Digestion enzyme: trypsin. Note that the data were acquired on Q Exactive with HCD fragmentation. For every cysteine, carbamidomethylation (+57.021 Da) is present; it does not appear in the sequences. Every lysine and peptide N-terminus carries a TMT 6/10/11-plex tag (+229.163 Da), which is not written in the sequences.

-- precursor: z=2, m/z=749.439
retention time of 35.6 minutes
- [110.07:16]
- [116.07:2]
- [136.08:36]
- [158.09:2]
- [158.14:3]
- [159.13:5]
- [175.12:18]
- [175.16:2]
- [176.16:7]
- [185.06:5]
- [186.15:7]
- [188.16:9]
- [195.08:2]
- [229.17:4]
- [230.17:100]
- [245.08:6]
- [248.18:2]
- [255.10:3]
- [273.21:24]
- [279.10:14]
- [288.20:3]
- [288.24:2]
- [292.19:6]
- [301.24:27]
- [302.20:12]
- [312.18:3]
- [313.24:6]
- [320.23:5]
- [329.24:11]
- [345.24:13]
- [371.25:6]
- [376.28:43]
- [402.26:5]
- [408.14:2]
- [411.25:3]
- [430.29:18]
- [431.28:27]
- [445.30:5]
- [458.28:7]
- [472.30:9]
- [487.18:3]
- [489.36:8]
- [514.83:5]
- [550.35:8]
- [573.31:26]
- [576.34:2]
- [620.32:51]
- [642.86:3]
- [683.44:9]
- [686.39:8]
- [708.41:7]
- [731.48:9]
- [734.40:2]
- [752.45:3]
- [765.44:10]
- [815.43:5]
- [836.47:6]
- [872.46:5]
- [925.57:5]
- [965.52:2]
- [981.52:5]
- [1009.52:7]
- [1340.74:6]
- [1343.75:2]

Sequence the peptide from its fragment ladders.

The precursor appears at m/z 749.439 with charge 2+; its neutral mass is 1496.863 Da.

Start at 19.018 (water plus a proton) and follow the y series from the C-terminus:
y1 376.28: +357.26 = K(+229.16)
y2 489.36: +113.08 = L/I
y4 683.44: +194.08 = a gap that fits G + H (order open)
y6 925.57: +242.13 = a gap that fits E + L/I (order open)
Gap from the last y ion to MH+: 572.30 = an open gap

b series (read from the N-terminus; start 1.007, a proton):
b1 329.24: +328.23 = V with the terminal +229.16
b2 458.28: +129.04 = E
b3 573.31: +115.03 = D
b4 686.39: +113.08 = L/I
b5 815.43: +129.04 = E
b6 872.46: +57.03 = G
b7 1009.52: +137.06 = H
From the final b ion to the whole peptide (MH+ minus water): 470.34 = a gap that fits K(+229.16) + L/I (order open)

Result: VEDLEGHIK, 1496.860 Da (calculated). The steps do not tell L from I, so the letters chosen there are not shown by the ladders.

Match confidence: firm
Labelled peaks: [(230.17, "tag ion"), (376.28, "y1"), (301.24, "a1"), (573.31, "b3"), (430.29, "a2"), (110.07, "H immonium"), (329.24, "b1"), (683.44, "y4"), (489.36, "y2"), (686.39, "b4"), (458.28, "b2"), (1009.52, "b7"), (815.43, "b5"), (925.57, "y6"), (872.46, "b6"), (981.52, "a7")]